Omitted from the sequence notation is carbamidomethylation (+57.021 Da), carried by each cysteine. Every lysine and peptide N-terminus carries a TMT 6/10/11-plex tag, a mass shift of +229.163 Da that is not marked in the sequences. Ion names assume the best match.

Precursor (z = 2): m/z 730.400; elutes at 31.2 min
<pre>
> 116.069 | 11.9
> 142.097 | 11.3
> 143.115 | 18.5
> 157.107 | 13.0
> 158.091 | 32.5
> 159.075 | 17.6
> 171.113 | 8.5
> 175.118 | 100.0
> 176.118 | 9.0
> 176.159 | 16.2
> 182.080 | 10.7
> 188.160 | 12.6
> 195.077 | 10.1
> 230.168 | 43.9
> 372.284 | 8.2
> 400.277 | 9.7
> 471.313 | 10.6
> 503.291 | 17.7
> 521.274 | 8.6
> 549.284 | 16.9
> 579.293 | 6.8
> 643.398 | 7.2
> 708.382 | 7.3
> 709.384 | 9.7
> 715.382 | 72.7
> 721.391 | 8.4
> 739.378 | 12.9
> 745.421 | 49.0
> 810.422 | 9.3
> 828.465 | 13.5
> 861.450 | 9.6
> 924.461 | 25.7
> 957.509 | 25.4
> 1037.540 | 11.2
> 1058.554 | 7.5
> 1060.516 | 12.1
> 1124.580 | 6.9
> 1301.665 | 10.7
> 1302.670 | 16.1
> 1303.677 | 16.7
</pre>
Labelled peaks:
175.118  y(1) +R
503.291  y(5)
745.421  y(7) +IE
1060.516  y(10) +AED
400.277  b(2) +GL
471.313  b(3) +A
715.382  b(5) +ED
828.465  b(6) +I
957.509  b(7) +E
1058.554  b(8) +T
157.107  y(1)-H2O
158.091  y(1)-NH3
372.284  a(2)
721.391  p-H2O 2+
159.075  int TG
171.113  int AV
230.168  cleaved tag
Rank 1: GLAEDIETGAVR (near certain)
Modifications: only the fixed ones | Elemental formula: C59[13C]4H107N16[15N]O22 | Explained intensity: 62% | Bonds covered: 7 of 11 | From protein: Tr-type G domain-containing protein (HaLaN_22980, A0A6A0A0S6) | Observed mass: 1458.785 Da

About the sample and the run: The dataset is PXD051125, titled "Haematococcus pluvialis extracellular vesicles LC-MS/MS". Cleavage enzyme: trypsin.